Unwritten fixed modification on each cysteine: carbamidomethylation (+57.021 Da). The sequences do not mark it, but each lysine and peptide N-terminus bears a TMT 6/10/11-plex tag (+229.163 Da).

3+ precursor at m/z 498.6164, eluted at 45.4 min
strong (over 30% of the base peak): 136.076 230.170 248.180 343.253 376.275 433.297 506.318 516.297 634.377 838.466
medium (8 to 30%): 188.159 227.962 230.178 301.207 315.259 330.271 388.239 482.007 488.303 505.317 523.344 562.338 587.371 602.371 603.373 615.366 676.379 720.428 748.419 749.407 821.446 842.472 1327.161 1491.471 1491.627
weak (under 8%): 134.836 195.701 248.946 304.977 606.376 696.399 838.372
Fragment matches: 136.076 (Y immonium); 230.170 (cleaved tag); 376.275 (y1+); 388.239 (b2+); 488.303 (a3+); 505.317 (y2+); 516.297 (b3+); 587.371 (a4+); 602.371 (y3+); 615.366 (b4+)
Call: GTQVYNPEK, probability 99%
Modified residues: only the fixed ones; Elemental formula: C61[13C]8H110N14[15N]2O20; Precursor mass error: -1.2 ppm; Intensity explained: 40%; Order not shown by the fragments: G1-T2, Y5-N6

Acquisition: The sample comes from Drosophila melanogaster. Sample conditions: material: embryos; time: 18-24 h after egg laying; extract: anti-HA immunoprecipitation; mixed conditions: BRWD3-HA IP and Oregon-R control IP, 3 replicates each. Digested with trypsin. Instrument = Orbitrap Fusion; fragmentation = HCD.